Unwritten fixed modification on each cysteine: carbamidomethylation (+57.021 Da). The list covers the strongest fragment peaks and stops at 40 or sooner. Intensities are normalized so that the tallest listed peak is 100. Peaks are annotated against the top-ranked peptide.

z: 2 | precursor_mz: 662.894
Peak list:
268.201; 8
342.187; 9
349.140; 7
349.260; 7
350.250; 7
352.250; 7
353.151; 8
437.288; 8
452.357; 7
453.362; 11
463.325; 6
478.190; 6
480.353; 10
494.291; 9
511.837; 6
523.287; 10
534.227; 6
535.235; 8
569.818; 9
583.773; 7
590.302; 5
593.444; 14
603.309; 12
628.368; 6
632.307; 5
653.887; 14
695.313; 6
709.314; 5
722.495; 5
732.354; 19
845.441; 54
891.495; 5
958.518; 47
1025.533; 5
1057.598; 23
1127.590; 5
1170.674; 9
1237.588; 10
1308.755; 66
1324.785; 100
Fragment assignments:
603.309	y(5)
732.354	y(6)
845.441	y(7)
958.518	y(8)
1057.598	y(9)
1170.674	y(10)
268.201	b(2)
480.353	b(4)
593.444	b(5)
722.495	b(6)
349.260	b(3)-H2O
350.250	b(3)-NH3
463.325	b(4)-NH3
452.357	a(4)
653.887	precursor-H2O++
1324.785	precursor
Possible sequences:
1) [+26.0157]-KLVILEGELER [fair]
Precursor neutral mass: 1323.773 Da

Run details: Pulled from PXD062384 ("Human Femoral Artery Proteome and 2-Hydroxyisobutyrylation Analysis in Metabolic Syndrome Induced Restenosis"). This one is from Homo sapiens. The protease used was trypsin. Run on timsTOF Pro. Note that fragments of known charge are reported as if singly charged.